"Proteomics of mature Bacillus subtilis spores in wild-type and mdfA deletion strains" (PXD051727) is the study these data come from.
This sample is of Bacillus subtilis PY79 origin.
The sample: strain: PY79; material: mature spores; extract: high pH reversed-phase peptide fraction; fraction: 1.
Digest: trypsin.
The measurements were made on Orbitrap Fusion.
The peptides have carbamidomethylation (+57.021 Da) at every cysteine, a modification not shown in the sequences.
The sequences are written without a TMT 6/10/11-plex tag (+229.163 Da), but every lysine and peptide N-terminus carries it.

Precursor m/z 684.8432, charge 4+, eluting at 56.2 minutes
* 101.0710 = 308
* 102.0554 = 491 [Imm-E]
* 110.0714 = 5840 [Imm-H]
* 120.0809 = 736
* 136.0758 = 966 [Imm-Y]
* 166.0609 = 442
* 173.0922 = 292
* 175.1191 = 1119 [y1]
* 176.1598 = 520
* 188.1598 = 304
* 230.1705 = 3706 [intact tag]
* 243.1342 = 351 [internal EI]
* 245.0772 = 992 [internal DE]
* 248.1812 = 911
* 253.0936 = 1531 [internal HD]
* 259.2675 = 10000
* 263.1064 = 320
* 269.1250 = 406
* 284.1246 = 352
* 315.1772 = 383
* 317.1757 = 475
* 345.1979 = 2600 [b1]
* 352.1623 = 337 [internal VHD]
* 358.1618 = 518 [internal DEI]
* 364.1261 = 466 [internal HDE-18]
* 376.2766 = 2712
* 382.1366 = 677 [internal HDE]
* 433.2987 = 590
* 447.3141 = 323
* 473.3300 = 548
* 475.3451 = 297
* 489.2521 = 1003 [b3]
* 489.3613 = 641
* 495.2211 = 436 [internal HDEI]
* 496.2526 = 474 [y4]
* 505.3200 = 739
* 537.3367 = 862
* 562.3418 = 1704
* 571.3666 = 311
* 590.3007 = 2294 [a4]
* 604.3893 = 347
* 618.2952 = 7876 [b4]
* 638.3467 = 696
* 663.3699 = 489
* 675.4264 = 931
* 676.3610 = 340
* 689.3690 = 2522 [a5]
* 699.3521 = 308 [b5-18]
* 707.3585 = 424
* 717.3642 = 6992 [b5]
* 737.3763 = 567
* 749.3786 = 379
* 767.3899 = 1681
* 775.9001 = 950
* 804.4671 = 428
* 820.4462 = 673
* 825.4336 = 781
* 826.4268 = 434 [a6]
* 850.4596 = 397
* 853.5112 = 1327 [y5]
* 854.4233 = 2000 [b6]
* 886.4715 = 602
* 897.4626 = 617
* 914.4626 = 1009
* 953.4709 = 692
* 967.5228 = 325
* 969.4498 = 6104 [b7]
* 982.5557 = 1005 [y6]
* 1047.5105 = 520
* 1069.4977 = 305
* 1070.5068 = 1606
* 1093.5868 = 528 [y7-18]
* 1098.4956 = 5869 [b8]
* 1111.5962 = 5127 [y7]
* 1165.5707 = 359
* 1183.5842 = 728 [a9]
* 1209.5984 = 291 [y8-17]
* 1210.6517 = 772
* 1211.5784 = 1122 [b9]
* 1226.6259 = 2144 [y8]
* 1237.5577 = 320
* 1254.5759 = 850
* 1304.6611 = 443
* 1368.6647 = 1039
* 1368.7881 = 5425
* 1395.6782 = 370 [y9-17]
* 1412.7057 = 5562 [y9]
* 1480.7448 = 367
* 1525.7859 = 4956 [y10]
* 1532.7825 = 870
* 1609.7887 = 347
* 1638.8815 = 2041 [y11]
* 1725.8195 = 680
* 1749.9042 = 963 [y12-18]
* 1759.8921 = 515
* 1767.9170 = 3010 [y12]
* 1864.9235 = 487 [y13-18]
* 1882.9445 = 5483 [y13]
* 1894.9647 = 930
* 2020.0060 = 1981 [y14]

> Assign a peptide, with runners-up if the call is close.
{"N(+0.98)GSEVHDEIIWDEEKGYTR": "99%"}

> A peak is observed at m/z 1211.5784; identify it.
m/z 1211.5784: b9, the first 9 residues (NGSEVHDEI), charge 1+.

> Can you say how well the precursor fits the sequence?
The error is -0.3 ppm, given a calculated m/z of 684.8434.